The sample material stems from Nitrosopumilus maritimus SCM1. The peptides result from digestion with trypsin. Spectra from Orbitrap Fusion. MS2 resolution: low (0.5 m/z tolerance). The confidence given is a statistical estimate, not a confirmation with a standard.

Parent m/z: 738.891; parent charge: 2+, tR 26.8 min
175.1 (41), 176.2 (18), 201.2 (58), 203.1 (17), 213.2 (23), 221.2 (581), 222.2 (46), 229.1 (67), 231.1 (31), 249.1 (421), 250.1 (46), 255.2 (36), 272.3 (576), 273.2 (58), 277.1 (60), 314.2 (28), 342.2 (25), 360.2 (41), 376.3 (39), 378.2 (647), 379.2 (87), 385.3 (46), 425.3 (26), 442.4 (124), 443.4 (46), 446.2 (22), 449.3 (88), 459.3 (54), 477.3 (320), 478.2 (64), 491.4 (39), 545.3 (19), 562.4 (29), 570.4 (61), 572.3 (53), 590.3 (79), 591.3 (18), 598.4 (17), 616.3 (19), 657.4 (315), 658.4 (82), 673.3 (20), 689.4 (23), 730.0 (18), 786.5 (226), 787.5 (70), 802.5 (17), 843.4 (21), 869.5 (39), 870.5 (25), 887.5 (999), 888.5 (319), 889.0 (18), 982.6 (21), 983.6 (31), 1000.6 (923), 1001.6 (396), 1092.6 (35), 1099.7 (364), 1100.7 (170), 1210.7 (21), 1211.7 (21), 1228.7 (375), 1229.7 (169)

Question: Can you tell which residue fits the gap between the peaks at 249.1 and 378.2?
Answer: It works out to 129.1, which fits glutamate (E) (residue mass 129.0).

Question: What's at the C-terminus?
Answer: R (arginine).

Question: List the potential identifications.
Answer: TFEVITESQGIPR, probability 0.99

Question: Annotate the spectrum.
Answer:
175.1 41 y1
176.2 18 unknown
201.2 58 unknown
203.1 17 unknown
213.2 23 unknown
221.2 581 a2
222.2 46 unknown
229.1 67 unknown
231.1 31 b2-H2O
249.1 421 b2
250.1 46 unknown
255.2 36 y2-NH3
272.3 576 y2
273.2 58 unknown
277.1 60 unknown
314.2 28 unknown
342.2 25 unknown
360.2 41 b3-H2O
376.3 39 unknown
378.2 647 b3
379.2 87 b3 isotope
385.3 46 y3
425.3 26 y4-NH3
442.4 124 y4
443.4 46 y4 isotope
446.2 22 unknown
449.3 88 a4
459.3 54 b4-H2O
477.3 320 b4
478.2 64 b4 isotope
491.4 39 unknown
545.3 19 unknown
562.4 29 a5
570.4 61 y5
572.3 53 b5-H2O
590.3 79 b5
591.3 18 b5 isotope
598.4 17 unknown
616.3 19 unknown
657.4 315 y6
658.4 82 y6 isotope
673.3 20 unknown
689.4 23 unknown
730.0 18 unknown
786.5 226 y7
787.5 70 y7 isotope
802.5 17 b7-H2O
843.4 21 unknown
869.5 39 y8-H2O
870.5 25 unknown
887.5 999 y8
888.5 319 y8 isotope
889.0 18 unknown
982.6 21 y9-H2O
983.6 31 y9-NH3
1000.6 923 y9
1001.6 396 y9 isotope
1092.6 35 b10
1099.7 364 y10
1100.7 170 y10 isotope
1210.7 21 y11-H2O
1211.7 21 unknown
1228.7 375 y11
1229.7 169 y11 isotope

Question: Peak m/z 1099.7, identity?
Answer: The ion observed at m/z 1099.7 is y10. It represents the last 10 residues (VITESQGIPR), charge 1+.

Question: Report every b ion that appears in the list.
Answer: b2, b3, b4, b5 and b10.